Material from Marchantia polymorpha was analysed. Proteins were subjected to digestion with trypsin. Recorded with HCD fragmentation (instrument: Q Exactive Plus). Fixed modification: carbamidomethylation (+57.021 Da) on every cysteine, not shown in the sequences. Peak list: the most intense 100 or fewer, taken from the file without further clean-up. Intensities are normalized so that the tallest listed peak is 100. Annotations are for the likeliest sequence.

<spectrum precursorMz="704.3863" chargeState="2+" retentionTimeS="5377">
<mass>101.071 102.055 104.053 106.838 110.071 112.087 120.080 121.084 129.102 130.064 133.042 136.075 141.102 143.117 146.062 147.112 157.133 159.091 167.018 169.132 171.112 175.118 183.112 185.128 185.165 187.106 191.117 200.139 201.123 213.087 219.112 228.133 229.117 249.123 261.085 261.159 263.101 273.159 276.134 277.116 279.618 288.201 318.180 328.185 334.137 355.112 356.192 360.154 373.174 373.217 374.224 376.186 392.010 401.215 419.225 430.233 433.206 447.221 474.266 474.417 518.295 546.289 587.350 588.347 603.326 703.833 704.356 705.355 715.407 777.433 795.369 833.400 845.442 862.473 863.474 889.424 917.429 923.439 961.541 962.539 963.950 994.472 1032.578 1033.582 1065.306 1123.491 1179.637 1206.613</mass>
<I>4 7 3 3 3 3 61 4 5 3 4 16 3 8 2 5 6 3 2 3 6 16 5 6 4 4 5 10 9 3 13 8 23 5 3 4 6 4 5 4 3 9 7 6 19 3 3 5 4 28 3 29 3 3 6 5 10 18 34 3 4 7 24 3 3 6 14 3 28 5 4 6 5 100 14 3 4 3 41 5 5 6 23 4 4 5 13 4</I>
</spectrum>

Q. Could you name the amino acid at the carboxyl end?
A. Residue: arginine (R).

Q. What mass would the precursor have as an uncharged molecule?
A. Result 1406.758 Da; calc: (m/z − 1.00728) × 2.

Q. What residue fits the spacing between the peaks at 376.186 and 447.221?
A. A residue mass of 71.037, that of alanine (A), matches the observed gap of 71.035.

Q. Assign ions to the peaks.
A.
175.12: y1 +R
373.22: y3 +PT
474.27: y4 +T
587.35: y5 +L
715.41: y6 +Q
862.47: y7 +F
961.54: y8 +V
1032.58: y9 +A
1179.64: y10 +F
229.12: b2 +LD
376.19: b3 +F
447.22: b4 +A
546.29: b5 +V
356.19: y3-NH3
845.44: y7-NH3
201.12: a2
419.23: a4
518.30: a5
143.12: internal AV-CO
171.11: internal AV
191.12: internal FA-CO
219.11: internal FA
263.10: internal DF
276.13: internal FQ
318.18: internal FAV
334.14: internal DFA
433.21: internal DFAV
101.07: imm. Q
112.09: imm. R-NH3
120.08: imm. F
121.08: imm. F M+1
374.22: y3 M+1
863.47: y7 M+1
962.54: y8 M+1
1033.58: y9 M+1

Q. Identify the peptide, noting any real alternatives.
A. LDFAVFQLTPTR
Assignment confidence: very strong, 99%